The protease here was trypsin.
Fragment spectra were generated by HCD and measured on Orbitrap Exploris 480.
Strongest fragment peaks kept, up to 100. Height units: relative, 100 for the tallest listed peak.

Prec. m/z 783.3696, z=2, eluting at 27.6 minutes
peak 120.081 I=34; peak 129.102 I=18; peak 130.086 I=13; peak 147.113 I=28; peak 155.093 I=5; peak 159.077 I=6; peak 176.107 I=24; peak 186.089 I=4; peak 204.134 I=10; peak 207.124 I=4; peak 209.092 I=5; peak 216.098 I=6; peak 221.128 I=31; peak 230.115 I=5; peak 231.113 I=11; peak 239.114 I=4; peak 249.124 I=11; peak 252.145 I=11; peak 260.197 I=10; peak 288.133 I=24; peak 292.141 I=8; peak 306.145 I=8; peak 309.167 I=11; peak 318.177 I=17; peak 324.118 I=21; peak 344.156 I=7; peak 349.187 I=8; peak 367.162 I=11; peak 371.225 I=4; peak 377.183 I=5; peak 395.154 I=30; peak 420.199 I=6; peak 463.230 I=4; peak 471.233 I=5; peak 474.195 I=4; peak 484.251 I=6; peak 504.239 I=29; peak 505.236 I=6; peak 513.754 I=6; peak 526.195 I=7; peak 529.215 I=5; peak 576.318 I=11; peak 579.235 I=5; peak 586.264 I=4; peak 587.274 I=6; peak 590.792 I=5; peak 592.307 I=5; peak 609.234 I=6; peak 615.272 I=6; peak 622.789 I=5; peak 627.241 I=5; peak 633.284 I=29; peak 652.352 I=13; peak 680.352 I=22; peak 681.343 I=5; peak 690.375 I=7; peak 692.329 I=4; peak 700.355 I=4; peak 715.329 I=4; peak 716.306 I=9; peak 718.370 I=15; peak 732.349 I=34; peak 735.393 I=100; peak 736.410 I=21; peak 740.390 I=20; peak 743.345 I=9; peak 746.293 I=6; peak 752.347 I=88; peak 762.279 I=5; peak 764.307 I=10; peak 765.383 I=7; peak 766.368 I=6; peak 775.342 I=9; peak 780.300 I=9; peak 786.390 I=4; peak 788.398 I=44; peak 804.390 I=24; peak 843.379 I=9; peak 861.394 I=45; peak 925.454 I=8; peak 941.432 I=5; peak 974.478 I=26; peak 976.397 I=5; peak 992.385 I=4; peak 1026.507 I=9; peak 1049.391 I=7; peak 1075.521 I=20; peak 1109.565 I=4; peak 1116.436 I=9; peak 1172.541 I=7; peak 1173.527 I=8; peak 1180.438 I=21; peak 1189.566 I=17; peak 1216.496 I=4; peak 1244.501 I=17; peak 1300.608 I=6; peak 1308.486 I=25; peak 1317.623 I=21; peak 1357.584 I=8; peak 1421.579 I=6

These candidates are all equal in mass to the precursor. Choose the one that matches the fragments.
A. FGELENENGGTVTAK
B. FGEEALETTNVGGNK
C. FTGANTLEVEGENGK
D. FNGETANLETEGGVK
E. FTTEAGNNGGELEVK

Option C. Looking at matched b and y ions, we get 2 for A, 3 for B, 14 for C, 1 for D and 3 for E.

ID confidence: 90%
Labelled peaks: [(120.08, "immonium F"), (129.10, "y1-H2O"), (130.09, "y1-NH3"), (147.11, "y1"), (204.13, "y2"), (221.13, "a2"), (230.12, "int TGA"), (231.11, "b2-H2O"), (249.12, "b2"), (288.13, "b3-H2O"), (306.15, "b3"), (318.18, "y3"), (344.16, "int TGAN"), (349.19, "a4"), (377.18, "b4"), (474.20, "b5-NH3"), (504.24, "y5"), (615.27, "y6-H2O"), (633.28, "y6"), (715.33, "y7-NH3"), (732.35, "y7"), (843.38, "y8-H2O"), (861.39, "y8"), (974.48, "y9"), (1075.52, "y10"), (1172.54, "y11-NH3"), (1189.57, "y11"), (1300.61, "y13-NH3"), (1317.62, "y13")]